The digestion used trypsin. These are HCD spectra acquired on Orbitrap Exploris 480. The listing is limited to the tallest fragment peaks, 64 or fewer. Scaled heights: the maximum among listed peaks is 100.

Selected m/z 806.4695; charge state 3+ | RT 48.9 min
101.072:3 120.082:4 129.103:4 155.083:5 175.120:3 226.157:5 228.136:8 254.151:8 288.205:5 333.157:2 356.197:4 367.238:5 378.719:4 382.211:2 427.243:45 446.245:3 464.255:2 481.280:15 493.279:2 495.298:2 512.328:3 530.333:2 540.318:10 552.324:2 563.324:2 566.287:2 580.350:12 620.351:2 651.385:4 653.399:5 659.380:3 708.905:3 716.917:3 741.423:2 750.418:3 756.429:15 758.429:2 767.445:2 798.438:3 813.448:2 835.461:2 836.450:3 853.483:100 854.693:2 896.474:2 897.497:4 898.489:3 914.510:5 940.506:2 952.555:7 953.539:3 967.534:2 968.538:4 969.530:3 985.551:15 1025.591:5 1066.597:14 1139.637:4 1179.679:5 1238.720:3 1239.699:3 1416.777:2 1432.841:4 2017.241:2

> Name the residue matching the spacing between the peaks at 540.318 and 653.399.
Measured gap 113.081 versus residue mass 113.084: a match to leucine or isoleucine (L/I).

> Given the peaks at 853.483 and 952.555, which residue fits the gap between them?
The residue mass of valine (V) is 99.068, which matches the gap of 99.072.

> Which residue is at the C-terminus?
Arginine, written R.

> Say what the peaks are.
y1 175.120
y2 288.205
y4 530.333
y5 659.380
y6 756.429
y6^2 378.719
y7 853.483
y7^2 427.243
y8 952.555
y9 1066.597
y10 1179.679
y13 1432.841
y13^2 716.917
b3 228.136
b4 356.197
b6 540.318
b7 653.399
b8 767.445
b9 914.510
b10 985.551
b12 1139.637
y4-H2O 512.328
y7-NH3 836.450
b8-NH3 750.418
b9-NH3 897.497
b10-H2O 967.534
b10-NH3 968.538
a2 101.072
int. PG 155.083
int. PGV 254.151
int. NFA 333.157
int. PGVL 367.238
int. LNFA 446.245
int. PGVLN 481.280
int. PPEIE 566.287
int. PGVLNV 580.350
F immonium 120.082

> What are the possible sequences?
AGVQAILNFAPGVLNVPPEIELR (90%)

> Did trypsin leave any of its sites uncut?
No missed cleavages.